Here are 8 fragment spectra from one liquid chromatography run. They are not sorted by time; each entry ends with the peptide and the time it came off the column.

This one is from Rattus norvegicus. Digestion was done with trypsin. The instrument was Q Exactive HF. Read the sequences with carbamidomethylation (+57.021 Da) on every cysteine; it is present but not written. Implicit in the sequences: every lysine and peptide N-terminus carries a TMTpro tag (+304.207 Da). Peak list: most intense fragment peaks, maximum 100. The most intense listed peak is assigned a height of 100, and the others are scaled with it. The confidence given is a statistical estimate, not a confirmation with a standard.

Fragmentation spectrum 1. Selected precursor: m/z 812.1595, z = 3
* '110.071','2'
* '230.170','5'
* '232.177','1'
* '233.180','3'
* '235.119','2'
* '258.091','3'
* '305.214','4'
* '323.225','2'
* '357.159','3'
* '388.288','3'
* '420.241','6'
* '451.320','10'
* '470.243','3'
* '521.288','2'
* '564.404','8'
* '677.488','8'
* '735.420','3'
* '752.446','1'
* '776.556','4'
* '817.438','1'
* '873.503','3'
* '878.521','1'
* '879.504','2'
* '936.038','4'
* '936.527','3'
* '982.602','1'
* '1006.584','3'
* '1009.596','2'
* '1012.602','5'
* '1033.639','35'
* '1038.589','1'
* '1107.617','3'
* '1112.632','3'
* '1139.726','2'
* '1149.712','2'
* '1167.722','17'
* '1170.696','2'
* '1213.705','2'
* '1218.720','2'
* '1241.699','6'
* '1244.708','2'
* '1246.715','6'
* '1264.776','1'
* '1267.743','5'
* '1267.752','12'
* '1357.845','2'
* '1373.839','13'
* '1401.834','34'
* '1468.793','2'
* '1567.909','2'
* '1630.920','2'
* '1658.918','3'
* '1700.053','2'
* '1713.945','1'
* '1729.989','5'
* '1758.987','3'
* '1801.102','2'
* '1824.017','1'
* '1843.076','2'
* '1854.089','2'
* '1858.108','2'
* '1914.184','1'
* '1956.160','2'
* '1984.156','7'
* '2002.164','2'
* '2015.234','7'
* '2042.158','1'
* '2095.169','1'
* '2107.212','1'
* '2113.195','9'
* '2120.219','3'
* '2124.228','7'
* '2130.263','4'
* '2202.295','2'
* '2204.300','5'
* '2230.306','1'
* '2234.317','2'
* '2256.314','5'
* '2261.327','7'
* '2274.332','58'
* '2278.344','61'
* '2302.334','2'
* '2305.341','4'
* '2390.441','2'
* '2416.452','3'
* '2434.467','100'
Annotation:
m/z 2434.467: prec
m/z 1033.639: y6
m/z 1401.834: b7
m/z 1167.722: b5
m/z 1373.839: a7
m/z 1267.752: y8
m/z 451.320: y1
m/z 564.404: y2
m/z 677.488: y3
m/z 1984.156: b12
m/z 2015.234: y12
m/z 420.241: b1
m/z 936.038: b11^2+
m/z 305.214: cleaved tag
m/z 776.556: y4
m/z 735.420: b4
m/z 1658.918: b9
m/z 357.159: int PCV
m/z 470.243: int PCVL
m/z 1149.712: b5-H2O
m/z 1630.920: a9
m/z 1170.696: y7
m/z 1801.102: y10
m/z 1956.160: a12
m/z 521.288: b2
m/z 879.504: b10^2+
m/z 1139.726: a5
m/z 110.071: immonium H
m/z 1700.053: y9
m/z 1264.776: b6
m/z 1914.184: y11
Candidate: DTLTKPHPCVLLK, probability 99%
RT: 55.9 min

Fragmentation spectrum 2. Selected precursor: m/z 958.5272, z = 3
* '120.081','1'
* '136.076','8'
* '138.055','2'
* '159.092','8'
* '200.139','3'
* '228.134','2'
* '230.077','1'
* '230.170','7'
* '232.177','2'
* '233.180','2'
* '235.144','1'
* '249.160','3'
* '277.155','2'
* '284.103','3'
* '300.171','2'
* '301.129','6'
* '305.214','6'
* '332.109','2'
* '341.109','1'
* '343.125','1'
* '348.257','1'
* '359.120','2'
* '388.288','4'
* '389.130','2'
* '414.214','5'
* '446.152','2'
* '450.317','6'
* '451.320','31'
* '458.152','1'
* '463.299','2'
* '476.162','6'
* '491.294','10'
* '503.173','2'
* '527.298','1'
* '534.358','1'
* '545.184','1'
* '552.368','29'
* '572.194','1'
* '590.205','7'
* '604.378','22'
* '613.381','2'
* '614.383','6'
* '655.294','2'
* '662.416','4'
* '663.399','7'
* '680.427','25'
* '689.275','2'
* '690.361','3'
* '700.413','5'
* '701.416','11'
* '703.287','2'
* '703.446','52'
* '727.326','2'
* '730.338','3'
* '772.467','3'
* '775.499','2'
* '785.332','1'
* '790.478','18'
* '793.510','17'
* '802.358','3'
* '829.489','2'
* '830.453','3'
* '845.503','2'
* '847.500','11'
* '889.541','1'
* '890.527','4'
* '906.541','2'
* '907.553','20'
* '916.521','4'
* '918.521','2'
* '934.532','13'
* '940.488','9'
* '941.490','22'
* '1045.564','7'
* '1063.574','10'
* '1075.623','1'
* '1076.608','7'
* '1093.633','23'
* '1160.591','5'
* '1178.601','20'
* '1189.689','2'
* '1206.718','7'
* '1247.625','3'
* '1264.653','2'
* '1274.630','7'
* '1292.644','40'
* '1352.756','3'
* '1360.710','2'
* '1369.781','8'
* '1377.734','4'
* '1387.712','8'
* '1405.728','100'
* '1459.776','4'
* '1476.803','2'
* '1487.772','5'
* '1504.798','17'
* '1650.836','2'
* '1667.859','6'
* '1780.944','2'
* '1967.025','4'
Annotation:
m/z 1405.728: b10
m/z 703.446: b3
m/z 1292.644: b9
m/z 451.320: y1
m/z 552.368: y2
m/z 680.427: y3
m/z 1093.633: y6
m/z 604.378: b2
m/z 1178.601: b8
m/z 907.553: y5
m/z 790.478: b4
m/z 793.510: y4
m/z 1504.798: b11
m/z 934.532: b6
m/z 847.500: b5
m/z 1063.574: b7
m/z 491.294: b1
m/z 159.092: immonium W
m/z 136.076: immonium Y
m/z 1369.781: y8
m/z 1387.712: b10-H2O
m/z 663.399: y3-NH3
m/z 1274.630: b9-H2O
m/z 1045.564: b7-H2O
m/z 1076.608: y6-NH3
m/z 1206.718: y7
m/z 1667.859: b12
m/z 305.214: cleaved tag
m/z 301.129: int WN
m/z 1160.591: b8-H2O
m/z 414.214: int IWN
m/z 1487.772: b11-NH3
m/z 916.521: b6-H2O
m/z 1967.025: b14
m/z 1377.734: a10
m/z 890.527: y5-NH3
m/z 662.416: y3-H2O
m/z 249.160: int YI-CO
m/z 1352.756: y8-NH3
m/z 772.467: b4-H2O
m/z 200.139: int NL-CO
m/z 1264.653: a9
m/z 829.489: b5-H2O
m/z 906.541: a6
m/z 300.171: int IW
m/z 228.134: int NL
m/z 359.120: int EDN
m/z 389.130: int GSED
m/z 277.155: int YI
m/z 1476.803: a11
m/z 1189.689: y7-NH3
m/z 775.499: y4-H2O
m/z 332.109: int SED
m/z 446.152: int SEDN
m/z 1780.944: b13
m/z 1650.836: b12-NH3
m/z 463.299: a1
m/z 1075.623: y6-H2O
m/z 230.077: int DN
m/z 341.109: int EDN-H2O
m/z 534.358: y2-H2O
m/z 889.541: y5-H2O
m/z 527.298: int IWNL
Candidate: WIVSGSEDNLVYIWNLQTK, probability 99%
RT: 101.2 min

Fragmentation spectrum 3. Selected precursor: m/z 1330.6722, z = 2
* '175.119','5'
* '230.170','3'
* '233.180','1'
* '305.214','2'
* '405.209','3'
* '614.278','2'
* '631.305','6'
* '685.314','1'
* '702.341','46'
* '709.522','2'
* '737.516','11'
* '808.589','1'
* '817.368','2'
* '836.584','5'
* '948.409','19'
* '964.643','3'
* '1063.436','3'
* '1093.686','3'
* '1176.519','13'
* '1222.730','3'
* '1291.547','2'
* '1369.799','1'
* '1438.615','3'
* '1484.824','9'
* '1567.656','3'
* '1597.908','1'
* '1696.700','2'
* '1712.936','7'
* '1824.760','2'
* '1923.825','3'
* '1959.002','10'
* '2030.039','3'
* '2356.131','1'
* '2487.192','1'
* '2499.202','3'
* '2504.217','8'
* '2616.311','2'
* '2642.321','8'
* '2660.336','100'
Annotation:
m/z 2660.336: prec
m/z 702.341: y6
m/z 948.409: y8
m/z 1176.519: y10
m/z 737.516: b1
m/z 1959.002: b11
m/z 1484.824: b7
m/z 1712.936: b9
m/z 631.305: y5
m/z 175.119: y1
m/z 836.584: b2
m/z 1923.825: y16
m/z 2030.039: b12
m/z 1438.615: y12
m/z 1093.686: b4
m/z 1222.730: b5
m/z 964.643: b3
m/z 405.209: y3
m/z 1063.436: y9
m/z 1567.656: y13
m/z 1291.547: y11
m/z 614.278: y5-NH3
m/z 817.368: y7
m/z 1824.760: y15
m/z 709.522: a1
m/z 305.214: cleaved tag
m/z 1696.700: y14
m/z 1597.908: b8
m/z 1369.799: b6
m/z 685.314: y6-NH3
m/z 808.589: a2
Candidate: KVQEEFDIDMDAPETER, probability 99%
RT: 63.8 min

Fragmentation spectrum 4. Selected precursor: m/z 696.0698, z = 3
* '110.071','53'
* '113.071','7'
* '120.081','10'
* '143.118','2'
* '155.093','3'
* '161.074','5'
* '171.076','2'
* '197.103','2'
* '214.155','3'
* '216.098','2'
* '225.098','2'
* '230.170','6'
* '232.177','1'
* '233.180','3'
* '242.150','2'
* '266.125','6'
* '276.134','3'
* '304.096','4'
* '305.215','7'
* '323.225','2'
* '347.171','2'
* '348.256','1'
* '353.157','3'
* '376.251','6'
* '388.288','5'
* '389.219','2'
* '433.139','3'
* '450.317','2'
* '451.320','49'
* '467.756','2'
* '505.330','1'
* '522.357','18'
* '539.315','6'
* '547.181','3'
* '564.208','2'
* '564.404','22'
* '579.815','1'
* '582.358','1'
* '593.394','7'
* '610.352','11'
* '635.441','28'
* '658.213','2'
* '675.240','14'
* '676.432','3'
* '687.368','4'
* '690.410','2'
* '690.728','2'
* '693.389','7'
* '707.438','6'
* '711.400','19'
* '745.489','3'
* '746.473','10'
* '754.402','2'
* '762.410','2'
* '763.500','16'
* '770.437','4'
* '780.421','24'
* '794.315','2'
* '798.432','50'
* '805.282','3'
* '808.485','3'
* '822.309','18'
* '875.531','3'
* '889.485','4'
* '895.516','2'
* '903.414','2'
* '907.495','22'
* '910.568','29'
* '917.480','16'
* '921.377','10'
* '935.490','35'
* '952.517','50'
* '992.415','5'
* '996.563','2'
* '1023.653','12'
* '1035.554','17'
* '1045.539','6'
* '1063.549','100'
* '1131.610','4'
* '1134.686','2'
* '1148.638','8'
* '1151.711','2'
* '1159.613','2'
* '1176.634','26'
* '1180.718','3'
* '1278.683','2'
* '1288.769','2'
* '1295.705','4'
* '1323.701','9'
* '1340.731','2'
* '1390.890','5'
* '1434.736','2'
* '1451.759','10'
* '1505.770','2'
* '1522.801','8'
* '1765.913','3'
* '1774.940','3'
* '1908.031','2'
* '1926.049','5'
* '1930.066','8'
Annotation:
m/z 1063.549: b7
m/z 110.071: immonium H
m/z 798.432: b5
m/z 451.320: y1
m/z 935.490: b6
m/z 910.568: y5
m/z 635.441: y3
m/z 1176.634: b8
m/z 780.421: b5-H2O
m/z 564.404: y2
m/z 907.495: a6
m/z 711.400: b4
m/z 1035.554: a7
m/z 917.480: b6-H2O
m/z 763.500: y4
m/z 1023.653: y6
m/z 610.352: b3
m/z 120.081: immonium F
m/z 746.473: y4-NH3
m/z 1451.759: b10
m/z 1323.701: b9
m/z 1522.801: b11
m/z 1148.638: a8
m/z 305.215: cleaved tag
m/z 693.389: b4-H2O
m/z 539.315: b2
m/z 376.251: b1
m/z 1045.539: b7-H2O
m/z 266.125: int HQ
m/z 770.437: a5
m/z 1295.705: a9
m/z 214.155: int QI-CO
m/z 276.134: int FQ
m/z 745.489: y4-H2O
m/z 353.157: int SHQ
m/z 347.171: int FQA
m/z 197.103: int SH-CO
m/z 1151.711: y7
m/z 1434.736: b10-NH3
m/z 389.219: int QIF
m/z 225.098: int SH
m/z 1134.686: y7-NH3
m/z 1505.770: b11-NH3
m/z 1288.769: y8
m/z 1159.613: b8-NH3
m/z 242.150: int QI
m/z 579.815: b8-H2O^2+
m/z 582.358: a3
m/z 348.256: a1
Candidate: AYATSHQIFQAIK, probability 99%
RT: 61.0 min

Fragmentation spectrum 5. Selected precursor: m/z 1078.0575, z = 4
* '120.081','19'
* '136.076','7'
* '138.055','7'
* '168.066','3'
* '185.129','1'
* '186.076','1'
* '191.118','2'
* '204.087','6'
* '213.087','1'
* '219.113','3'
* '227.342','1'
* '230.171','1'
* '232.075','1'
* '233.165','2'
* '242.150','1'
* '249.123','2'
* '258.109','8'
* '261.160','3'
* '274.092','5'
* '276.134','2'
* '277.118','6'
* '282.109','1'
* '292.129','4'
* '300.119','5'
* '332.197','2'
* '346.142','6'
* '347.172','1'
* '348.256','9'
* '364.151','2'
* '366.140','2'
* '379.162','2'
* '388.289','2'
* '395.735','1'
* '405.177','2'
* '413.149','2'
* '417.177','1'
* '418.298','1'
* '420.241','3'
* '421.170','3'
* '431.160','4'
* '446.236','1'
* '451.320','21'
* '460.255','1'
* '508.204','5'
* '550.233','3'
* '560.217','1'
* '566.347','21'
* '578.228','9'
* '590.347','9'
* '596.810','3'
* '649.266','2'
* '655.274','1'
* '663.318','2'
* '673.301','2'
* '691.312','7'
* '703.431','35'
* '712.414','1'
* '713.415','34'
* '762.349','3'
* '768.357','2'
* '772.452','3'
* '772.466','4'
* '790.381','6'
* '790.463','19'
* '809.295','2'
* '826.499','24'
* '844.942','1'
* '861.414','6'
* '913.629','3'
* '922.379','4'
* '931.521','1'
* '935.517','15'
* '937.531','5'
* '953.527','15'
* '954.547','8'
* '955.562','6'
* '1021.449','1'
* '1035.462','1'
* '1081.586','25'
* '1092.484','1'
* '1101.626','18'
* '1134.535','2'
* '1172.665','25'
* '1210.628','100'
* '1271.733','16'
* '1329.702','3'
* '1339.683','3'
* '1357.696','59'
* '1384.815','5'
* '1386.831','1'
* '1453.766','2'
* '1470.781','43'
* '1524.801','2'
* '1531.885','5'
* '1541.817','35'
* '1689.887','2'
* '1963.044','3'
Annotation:
m/z 1210.628: b8
m/z 1357.696: b9
m/z 1470.781: b10
m/z 703.431: b4
m/z 1541.817: b11
m/z 713.415: y3
m/z 1081.586: b7
m/z 1172.665: y7
m/z 826.499: y4
m/z 566.347: y2
m/z 451.320: y1
m/z 790.463: b5
m/z 120.081: immonium F
m/z 1101.626: y6
m/z 1271.733: y8
m/z 953.527: b6
m/z 935.517: b6-H2O
m/z 590.347: b3
m/z 578.228: int PDSMF
m/z 258.109: int QE
m/z 691.312: int PDSMFI
m/z 136.076: immonium Y
m/z 346.142: int FES-H2O
m/z 277.118: int EF
m/z 937.531: y5-NH3
m/z 1384.815: y9
m/z 300.119: int PDS
m/z 508.204: int SYQE
m/z 1531.885: y10
m/z 292.129: int YQ
m/z 431.160: int PDSM
m/z 1339.683: b9-H2O
m/z 421.170: int YQE
m/z 1329.702: a9
m/z 219.113: int AF
m/z 261.160: int FL
m/z 772.452: b5-H2O
m/z 420.241: b1
m/z 405.177: int QEF
m/z 379.162: int SYQ
m/z 332.197: int FLA
m/z 276.134: int FQ
m/z 249.123: int EF-CO
m/z 233.165: int FL-CO
m/z 364.151: int FES
m/z 1453.766: b10-NH3
m/z 191.118: int AF-CO
m/z 1524.801: b11-NH3
m/z 282.109: int PDS-H2O
m/z 347.172: int AFQ
m/z 213.087: int PD
m/z 446.236: int VAFQ
m/z 232.075: int CA
m/z 460.255: int AFQL
m/z 185.129: int LA
m/z 242.150: int QL
Candidate: DGLISYQEFLAFESVLCAPDSMFIVAFQLFDK, probability 99%
RT: 109.5 min

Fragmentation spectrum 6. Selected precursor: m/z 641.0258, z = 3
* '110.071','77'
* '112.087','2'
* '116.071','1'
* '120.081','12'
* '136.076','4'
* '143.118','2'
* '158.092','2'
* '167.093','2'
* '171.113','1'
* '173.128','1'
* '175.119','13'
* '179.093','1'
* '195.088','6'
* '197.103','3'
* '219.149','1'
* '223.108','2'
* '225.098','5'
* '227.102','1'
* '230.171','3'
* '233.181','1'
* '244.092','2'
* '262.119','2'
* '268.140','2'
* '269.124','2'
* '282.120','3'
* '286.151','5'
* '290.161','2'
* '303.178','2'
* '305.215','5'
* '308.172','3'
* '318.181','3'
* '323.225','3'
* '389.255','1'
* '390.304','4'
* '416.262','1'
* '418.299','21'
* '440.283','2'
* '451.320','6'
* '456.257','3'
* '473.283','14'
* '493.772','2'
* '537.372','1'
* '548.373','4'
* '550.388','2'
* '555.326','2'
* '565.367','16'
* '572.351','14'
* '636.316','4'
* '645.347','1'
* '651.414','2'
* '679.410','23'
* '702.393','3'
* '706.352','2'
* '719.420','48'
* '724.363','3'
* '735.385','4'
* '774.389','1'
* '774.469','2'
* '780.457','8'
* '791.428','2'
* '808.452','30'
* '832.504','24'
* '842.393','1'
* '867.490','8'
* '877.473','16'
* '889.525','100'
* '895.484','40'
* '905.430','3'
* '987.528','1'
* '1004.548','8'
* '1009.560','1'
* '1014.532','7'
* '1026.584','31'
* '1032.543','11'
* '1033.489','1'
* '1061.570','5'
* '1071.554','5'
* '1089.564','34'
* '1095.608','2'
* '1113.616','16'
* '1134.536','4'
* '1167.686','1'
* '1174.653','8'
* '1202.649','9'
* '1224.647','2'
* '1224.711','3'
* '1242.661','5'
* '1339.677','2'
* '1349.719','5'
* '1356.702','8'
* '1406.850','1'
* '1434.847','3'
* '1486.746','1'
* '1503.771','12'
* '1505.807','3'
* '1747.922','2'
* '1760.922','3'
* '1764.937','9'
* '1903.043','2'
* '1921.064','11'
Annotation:
m/z 889.525: y8
m/z 110.071: immonium H
m/z 719.420: y6
m/z 895.484: b5
m/z 1089.564: b7
m/z 1026.584: y9
m/z 808.452: b4
m/z 832.504: y7
m/z 679.410: b3
m/z 418.299: b1
m/z 877.473: b5-H2O
m/z 1113.616: y10
m/z 565.367: b2
m/z 572.351: y5
m/z 473.283: y4
m/z 175.119: y1
m/z 120.081: immonium F
m/z 1503.771: y13
m/z 1032.543: b6
m/z 1921.064: prec
m/z 1202.649: b8
m/z 1174.653: a8
m/z 1004.548: a6
m/z 1356.702: y12
m/z 780.457: a4
m/z 867.490: a5
m/z 1014.532: b6-H2O
m/z 195.088: int HG
m/z 286.151: y2-NH3
m/z 305.215: cleaved tag
m/z 1242.661: y11
m/z 1061.570: a7
m/z 225.098: int SH
m/z 1071.554: b7-H2O
m/z 1349.719: b9
m/z 390.304: a1
m/z 197.103: int SH-CO
m/z 1505.807: b11
m/z 282.120: int SHG
m/z 308.172: int HGI
m/z 318.181: int GIF
m/z 456.257: y4-NH3
m/z 702.393: y6-NH3
m/z 651.414: a3
m/z 262.119: int FN
m/z 303.178: y2
m/z 1339.677: y12-NH3
m/z 158.092: y1-NH3
m/z 1095.608: y10-H2O
m/z 791.428: b4-NH3
m/z 143.118: int GI-CO
m/z 167.093: int HG-CO
m/z 555.326: y5-NH3
m/z 112.087: immonium R-NH3
m/z 1224.647: y11-H2O
m/z 244.092: int NE
m/z 416.262: y3
m/z 537.372: a2
m/z 171.113: int GI
m/z 1009.560: y9-NH3
m/z 1486.746: y13-NH3
Candidate: LFNESHGIFVGLQR, probability 99%
RT: 73.2 min

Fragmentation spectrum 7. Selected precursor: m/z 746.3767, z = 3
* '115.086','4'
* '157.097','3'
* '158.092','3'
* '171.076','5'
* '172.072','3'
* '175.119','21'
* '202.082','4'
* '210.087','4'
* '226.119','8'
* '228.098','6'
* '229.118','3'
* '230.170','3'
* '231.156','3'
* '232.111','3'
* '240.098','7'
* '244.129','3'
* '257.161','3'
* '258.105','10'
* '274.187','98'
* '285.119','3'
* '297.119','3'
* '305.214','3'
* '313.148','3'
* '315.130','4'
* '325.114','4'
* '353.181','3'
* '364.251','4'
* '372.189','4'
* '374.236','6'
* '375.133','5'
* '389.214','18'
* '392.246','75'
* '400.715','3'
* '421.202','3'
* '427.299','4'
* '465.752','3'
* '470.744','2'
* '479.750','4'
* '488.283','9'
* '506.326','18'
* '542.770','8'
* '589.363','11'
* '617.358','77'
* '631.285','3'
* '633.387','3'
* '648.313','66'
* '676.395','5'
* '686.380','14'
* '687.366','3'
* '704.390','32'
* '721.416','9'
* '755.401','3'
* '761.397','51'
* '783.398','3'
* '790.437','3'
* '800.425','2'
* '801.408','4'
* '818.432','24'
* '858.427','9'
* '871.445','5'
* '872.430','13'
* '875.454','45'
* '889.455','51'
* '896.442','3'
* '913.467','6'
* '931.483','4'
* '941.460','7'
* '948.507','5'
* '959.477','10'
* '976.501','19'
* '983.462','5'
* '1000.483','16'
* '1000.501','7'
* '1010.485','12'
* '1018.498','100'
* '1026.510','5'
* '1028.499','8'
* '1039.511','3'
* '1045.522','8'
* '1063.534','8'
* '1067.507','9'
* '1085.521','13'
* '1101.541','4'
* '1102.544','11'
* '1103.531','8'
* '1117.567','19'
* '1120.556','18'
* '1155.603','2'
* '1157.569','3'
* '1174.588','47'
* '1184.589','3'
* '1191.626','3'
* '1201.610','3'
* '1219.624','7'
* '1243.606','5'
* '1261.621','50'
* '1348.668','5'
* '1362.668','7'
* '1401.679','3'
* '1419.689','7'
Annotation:
m/z 1018.498: y8
m/z 274.187: y2
m/z 617.358: b3
m/z 392.246: b1
m/z 648.313: y5
m/z 761.397: y6
m/z 889.455: y7
m/z 1261.621: y11
m/z 1174.588: y10
m/z 875.454: b6
m/z 704.390: b4
m/z 818.432: b5
m/z 175.119: y1
m/z 976.501: b7
m/z 1117.567: y9
m/z 1120.556: b9
m/z 389.214: y3
m/z 1000.483: y8-H2O
m/z 686.380: b4-H2O
m/z 872.430: y7-NH3
m/z 589.363: a3
m/z 1102.544: b9-H2O
m/z 959.477: b7-NH3
m/z 488.283: y4
m/z 858.427: b6-NH3
m/z 226.119: int PQ
m/z 1063.534: b8
m/z 1103.531: b9-NH3
m/z 1045.522: b8-H2O
m/z 1362.668: y12
m/z 1419.689: y13
m/z 1219.624: b10
m/z 375.133: int CVD
m/z 871.445: y7-H2O
m/z 948.507: a7
m/z 1243.606: y11-H2O
m/z 676.395: a4
m/z 1348.668: b11
m/z 372.189: y3-NH3
m/z 202.082: int SN
m/z 364.251: a1
m/z 801.408: b5-NH3
m/z 1157.569: y10-NH3
m/z 631.285: y5-NH3
m/z 1201.610: b10-H2O
m/z 305.214: cleaved tag
m/z 157.097: int GV
m/z 257.161: y2-NH3
m/z 790.437: a5
m/z 687.366: b4-NH3
m/z 229.118: int VE
m/z 158.092: y1-NH3
m/z 313.148: int PQS
m/z 1191.626: a10
m/z 1401.679: y13-H2O
m/z 244.129: int SGV
m/z 172.072: int NG
m/z 800.425: b5-H2O
Candidate: SPQSNGTSGVEQICVDVR, probability 99%
RT: 54.3 min

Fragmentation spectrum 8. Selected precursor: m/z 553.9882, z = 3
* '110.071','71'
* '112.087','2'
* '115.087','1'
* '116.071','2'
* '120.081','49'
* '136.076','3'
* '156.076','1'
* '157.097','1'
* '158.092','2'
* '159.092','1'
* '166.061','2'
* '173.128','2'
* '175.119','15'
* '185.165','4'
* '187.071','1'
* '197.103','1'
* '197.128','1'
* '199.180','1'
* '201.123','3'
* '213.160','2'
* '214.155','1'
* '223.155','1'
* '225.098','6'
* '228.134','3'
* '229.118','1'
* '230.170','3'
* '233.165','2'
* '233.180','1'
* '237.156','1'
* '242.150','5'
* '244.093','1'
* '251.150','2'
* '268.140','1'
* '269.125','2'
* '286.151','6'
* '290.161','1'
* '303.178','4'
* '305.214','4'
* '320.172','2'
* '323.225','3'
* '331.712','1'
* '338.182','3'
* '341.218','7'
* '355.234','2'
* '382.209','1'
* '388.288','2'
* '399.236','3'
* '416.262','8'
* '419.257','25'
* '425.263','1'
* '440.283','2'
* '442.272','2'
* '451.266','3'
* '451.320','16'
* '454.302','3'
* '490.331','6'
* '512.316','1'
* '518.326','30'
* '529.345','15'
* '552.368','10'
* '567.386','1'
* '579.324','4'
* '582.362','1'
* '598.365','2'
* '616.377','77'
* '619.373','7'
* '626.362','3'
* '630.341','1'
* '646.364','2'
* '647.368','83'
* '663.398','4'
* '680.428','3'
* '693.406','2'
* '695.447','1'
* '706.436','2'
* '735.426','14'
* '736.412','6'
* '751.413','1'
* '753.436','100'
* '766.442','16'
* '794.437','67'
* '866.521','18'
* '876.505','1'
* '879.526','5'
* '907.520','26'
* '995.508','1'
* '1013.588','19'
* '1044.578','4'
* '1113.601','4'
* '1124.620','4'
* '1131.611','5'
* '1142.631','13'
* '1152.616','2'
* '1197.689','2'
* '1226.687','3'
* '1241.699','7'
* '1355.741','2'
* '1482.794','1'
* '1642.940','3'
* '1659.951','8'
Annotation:
m/z 753.436: y6
m/z 647.368: b3
m/z 616.377: y5
m/z 110.071: immonium H
m/z 794.437: b4
m/z 120.081: immonium F
m/z 518.326: b2
m/z 907.520: b5
m/z 419.257: b1
m/z 1013.588: y8
m/z 866.521: y7
m/z 766.442: a4
m/z 529.345: y4
m/z 175.119: y1
m/z 735.426: y6-H2O
m/z 1142.631: y9
m/z 1659.951: prec
m/z 416.262: y3
m/z 619.373: a3
m/z 1241.699: y10
m/z 490.331: a2
m/z 736.412: y6-NH3
m/z 225.098: int HS
m/z 286.151: y2-NH3
m/z 1131.611: b7
m/z 879.526: a5
m/z 242.150: int LQ
m/z 1124.620: y9-H2O
m/z 1113.601: b7-H2O
m/z 1044.578: b6
m/z 305.214: cleaved tag
m/z 303.178: y2
m/z 338.182: int IHS
m/z 451.266: int IHSL
m/z 1226.687: b8-H2O
m/z 201.123: int SL
m/z 399.236: y3-NH3
m/z 251.150: int IH
m/z 158.092: y1-NH3
m/z 355.234: int LLQ
m/z 598.365: y5-H2O
m/z 173.128: int SL-CO
m/z 112.087: immonium R-NH3
m/z 320.172: int IHS-H2O
m/z 214.155: int LQ-CO
m/z 512.316: y4-NH3
m/z 630.341: b3-NH3
m/z 197.103: int HS-CO
m/z 229.118: int VE
m/z 223.155: int IH-CO
Candidate: NVEFIHSLLQR, probability 99%
RT: 70.8 min